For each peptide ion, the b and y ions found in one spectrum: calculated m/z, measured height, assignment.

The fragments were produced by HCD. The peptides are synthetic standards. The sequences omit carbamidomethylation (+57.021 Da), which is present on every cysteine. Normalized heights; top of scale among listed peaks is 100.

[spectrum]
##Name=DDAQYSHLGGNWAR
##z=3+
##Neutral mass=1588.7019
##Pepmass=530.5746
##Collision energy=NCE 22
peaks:
231.061 | 41 b2
246.156 | 1 y2
302.098 | 16 b3
387.206 | 1 y7²⁺
409.159 | 1 b7²⁺
430.157 | 8 b4
432.235 | 2 y3
455.736 | 7 y8²⁺
499.252 | 32 y9²⁺
580.783 | 89 y10²⁺
593.220 | 3 b5
603.300 | 3 y5
644.813 | 55 y11²⁺
660.321 | 10 y6
680.331 | 100 y12²⁺
737.845 | 4 y13²⁺
773.405 | 4 y7
817.311 | 1 b7

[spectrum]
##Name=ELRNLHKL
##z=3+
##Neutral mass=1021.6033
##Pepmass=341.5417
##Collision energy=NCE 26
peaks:
132.102 | 16 y1
199.132 | 14 y3²⁺
255.674 | 16 y4²⁺
260.197 | 46 y2
312.695 | 5 y5²⁺
390.746 | 31 y6²⁺
397.256 | 71 y3
399.235 | 6 b3
446.262 | 100 b7²⁺
447.288 | 29 y7²⁺
510.340 | 7 y4
513.278 | 27 b4
624.383 | 5 y5
626.362 | 11 b5
763.421 | 17 b6

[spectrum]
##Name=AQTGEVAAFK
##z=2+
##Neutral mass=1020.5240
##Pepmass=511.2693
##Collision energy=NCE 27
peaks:
147.113 | 8 y1
200.103 | 100 b2
294.181 | 13 y2
301.151 | 14 b3
365.218 | 11 y3
411.721 | 3 y8²⁺
436.255 | 15 y4
475.751 | 5 y9²⁺
535.324 | 12 y5
664.366 | 5 y6
721.388 | 31 y7
822.436 | 100 y8

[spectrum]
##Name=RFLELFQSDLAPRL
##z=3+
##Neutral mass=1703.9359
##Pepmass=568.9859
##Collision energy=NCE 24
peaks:
132.102 | 6 y1
285.192 | 3 y5²⁺
330.197 | 4 b5²⁺
385.256 | 38 y3
403.732 | 14 b6²⁺
417.261 | 5 b3
450.251 | 8 y8²⁺
456.293 | 54 y4
467.761 | 11 b7²⁺
511.277 | 10 b8²⁺
523.785 | 3 y9²⁺
546.303 | 21 b4
569.377 | 100 y5
625.332 | 3 b10²⁺
659.388 | 96 b5
684.404 | 28 y6
771.436 | 61 y7
787.428 | 2 b13²⁺
806.456 | 49 b6
899.495 | 14 y8
934.515 | 14 b7
1136.573 | 15 b9

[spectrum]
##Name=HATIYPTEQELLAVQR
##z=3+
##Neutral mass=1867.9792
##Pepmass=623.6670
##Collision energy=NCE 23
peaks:
175.119 | 12 y1
209.103 | 4 b2
293.687 | 3 y5²⁺
303.178 | 24 y2
342.179 | 4 b6²⁺
350.229 | 5 y6²⁺
392.703 | 5 b7²⁺
402.246 | 46 y3
414.751 | 1 y7²⁺
423.235 | 13 b4
457.224 | 9 b8²⁺
473.283 | 100 y4
478.780 | 10 y8²⁺
521.254 | 13 b9²⁺
543.301 | 4 y9²⁺
585.775 | 84 b10²⁺
586.367 | 64 y5
642.317 | 45 b11²⁺
683.351 | 1 b6
698.859 | 26 b12²⁺
699.451 | 47 y6
723.883 | 2 y12²⁺
734.378 | 17 b13²⁺
783.912 | 2 b14²⁺
784.399 | 21 b7
828.494 | 33 y7
913.441 | 24 b8
956.552 | 20 y8
1041.500 | 9 b9
1085.595 | 7 y9
1170.543 | 25 b10
1186.643 | 2 y10
1283.627 | 11 b11

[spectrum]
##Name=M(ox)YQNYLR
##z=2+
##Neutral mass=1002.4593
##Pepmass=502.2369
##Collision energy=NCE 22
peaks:
175.119 | 26 y1
288.203 | 18 y2
311.106 | 34 b2
347.188 | 3 y5²⁺
428.719 | 2 y6²⁺
439.165 | 17 b3
451.266 | 19 y3
553.208 | 5 b4
565.309 | 56 y4
693.368 | 100 y5
716.271 | 8 b5
829.355 | 4 b6
856.431 | 25 y6

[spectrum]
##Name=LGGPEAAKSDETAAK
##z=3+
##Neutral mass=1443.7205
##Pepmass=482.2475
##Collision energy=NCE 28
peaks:
147.113 | 4 y1
171.113 | 11 b2
218.150 | 4 y2
228.134 | 3 b3
289.187 | 1 y3
390.235 | 2 y4
425.219 | 1 y8²⁺
460.738 | 2 y9²⁺
496.256 | 5 y10²⁺
519.277 | 2 y5
560.778 | 4 y11²⁺
609.304 | 11 y12²⁺
634.304 | 1 y6
637.815 | 28 y13²⁺
666.326 | 100 y14²⁺
721.336 | 5 y7
849.431 | 2 y8
920.468 | 3 y9
991.505 | 2 y10

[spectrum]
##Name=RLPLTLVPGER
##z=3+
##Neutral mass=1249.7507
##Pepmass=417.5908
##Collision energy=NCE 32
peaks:
175.119 | 19 y1
229.622 | 23 y4²⁺
270.192 | 6 b2
304.162 | 1 y2
361.183 | 14 y3
458.236 | 100 y4
480.329 | 7 b4
557.304 | 8 y5
581.377 | 27 b5
670.388 | 3 y6
694.461 | 40 b6
793.529 | 4 b7

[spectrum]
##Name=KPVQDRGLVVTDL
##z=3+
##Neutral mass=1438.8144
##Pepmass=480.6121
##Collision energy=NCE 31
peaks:
132.102 | 45 y1
226.155 | 6 b2
247.129 | 35 y2
325.223 | 3 b3
348.177 | 5 y3
447.761 | 18 b8²⁺
497.296 | 80 b9²⁺
546.830 | 58 b10²⁺
597.354 | 27 b11²⁺
654.867 | 100 b12²⁺
894.516 | 2 b8
993.584 | 5 b9
1092.652 | 1 b10